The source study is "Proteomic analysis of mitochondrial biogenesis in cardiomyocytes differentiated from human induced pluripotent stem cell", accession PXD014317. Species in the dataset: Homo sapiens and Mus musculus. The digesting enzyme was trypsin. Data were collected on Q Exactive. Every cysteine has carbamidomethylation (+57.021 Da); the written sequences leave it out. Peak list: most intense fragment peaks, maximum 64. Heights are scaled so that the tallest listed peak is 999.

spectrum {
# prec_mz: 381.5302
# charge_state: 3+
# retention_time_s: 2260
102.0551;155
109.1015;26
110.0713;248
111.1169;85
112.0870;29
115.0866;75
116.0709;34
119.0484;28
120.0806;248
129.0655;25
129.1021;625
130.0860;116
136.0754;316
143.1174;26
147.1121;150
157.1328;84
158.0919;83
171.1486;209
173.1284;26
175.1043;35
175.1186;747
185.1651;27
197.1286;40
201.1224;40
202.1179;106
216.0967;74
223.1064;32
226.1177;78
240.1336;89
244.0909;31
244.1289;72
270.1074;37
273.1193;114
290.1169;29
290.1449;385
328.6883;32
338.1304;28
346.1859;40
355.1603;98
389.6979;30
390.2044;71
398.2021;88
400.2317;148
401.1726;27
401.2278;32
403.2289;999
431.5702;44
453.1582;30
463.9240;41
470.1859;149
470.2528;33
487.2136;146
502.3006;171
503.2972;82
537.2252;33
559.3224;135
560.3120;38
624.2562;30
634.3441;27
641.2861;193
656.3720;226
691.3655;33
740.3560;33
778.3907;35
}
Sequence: NYYSLVLDR - likely, 80%
Precursor neutral mass: 1141.569 Da
Interpreted peaks:
403.2289,y3
175.1186,y1
290.1449,y2
136.0754,Imm-Y
641.2861,b5
502.3006,y4
273.1193,y2-NH3
202.1179,y3^2
158.0919,y1-NH3
201.1224,internal-SL
740.3560,b6
112.0870,Imm-R-NH3
173.1284,internal-SL-CO